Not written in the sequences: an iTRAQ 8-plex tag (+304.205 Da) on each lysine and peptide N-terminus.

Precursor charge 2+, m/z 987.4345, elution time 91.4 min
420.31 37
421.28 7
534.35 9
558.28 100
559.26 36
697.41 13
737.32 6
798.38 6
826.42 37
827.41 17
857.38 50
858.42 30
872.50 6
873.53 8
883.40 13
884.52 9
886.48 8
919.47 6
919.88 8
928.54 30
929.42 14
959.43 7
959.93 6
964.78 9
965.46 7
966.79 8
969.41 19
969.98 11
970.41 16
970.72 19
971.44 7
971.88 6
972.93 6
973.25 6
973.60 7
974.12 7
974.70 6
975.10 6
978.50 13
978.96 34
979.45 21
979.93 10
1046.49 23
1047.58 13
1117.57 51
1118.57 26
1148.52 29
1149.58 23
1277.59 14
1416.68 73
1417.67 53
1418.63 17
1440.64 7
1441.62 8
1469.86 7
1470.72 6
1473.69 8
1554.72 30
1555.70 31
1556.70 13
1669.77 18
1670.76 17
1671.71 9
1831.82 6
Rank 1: DNYEGYAPSDGYYR (0.99)
Modifications: only the fixed ones | Molecular formula: C81[13C]7H120N21[15N]O30 | Monoisotopic mass: 1972.8746 Da | Precursor error: -10.2 ppm | Matched intensity: 69% | Backbone bonds with an ion: 9 of 13 | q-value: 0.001 | Protein match: Synaptic vesicle glycoprotein 2B (Sv2b, Q8BG39) | Species: Mus musculus | Measured neutral mass: 1972.854 Da | Residues whose order the peaks leave open: P8-D10, Y12-R14
Assignments:
420.31 37 b1
421.28 7 b1 iso1
534.35 9 b2
558.28 100 y4
559.26 36 y4 iso1
697.41 13 b3
737.32 6 ?
798.38 6 a4
826.42 37 b4
827.41 17 b4 iso1
857.38 50 y7
858.42 30 y7 iso1
872.50 6 ?
873.53 8 ?
883.40 13 b5
884.52 9 b5 iso1
886.48 8 ?
919.47 6 ?
919.88 8 ?
928.54 30 y8
929.42 14 y8 iso1
959.43 7 ?
959.93 6 ?
964.78 9 ?
965.46 7 ?
966.79 8 ?
969.41 19 ?
969.98 11 ?
970.41 16 ?
970.72 19 ?
971.44 7 ?
971.88 6 ?
972.93 6 ?
973.25 6 ?
973.60 7 ?
974.12 7 ?
974.70 6 ?
975.10 6 ?
978.50 13 parent-H2O^2
978.96 34 ?
979.45 21 ?
979.93 10 ?
1046.49 23 b6
1047.58 13 b6 iso1
1117.57 51 b7
1118.57 26 b7 iso1
1148.52 29 y10
1149.58 23 y10 iso1
1277.59 14 y11
1416.68 73 b10
1417.67 53 b10 iso1
1418.63 17 ?
1440.64 7 y12
1441.62 8 y12 iso1
1469.86 7 ?
1470.72 6 ?
1473.69 8 b11
1554.72 30 y13
1555.70 31 y13 iso1
1556.70 13 ?
1669.77 18 ?
1670.76 17 ?
1671.71 9 ?
1831.82 6 ?

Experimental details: Sample organism: Mus musculus. Recorded for this sample: material: brain; treatment: in vivo formaldehyde crosslinking (transcardiac perfusion); extract: anti-PrP immunoprecipitation eluate (HuM-D18 Fab), tryptic peptides. Proteins were proteolysed with trypsin. The fragmentation method was CID, and the measurements were made on Orbitrap Fusion. Fragment m/z values are accurate only to about 0.5.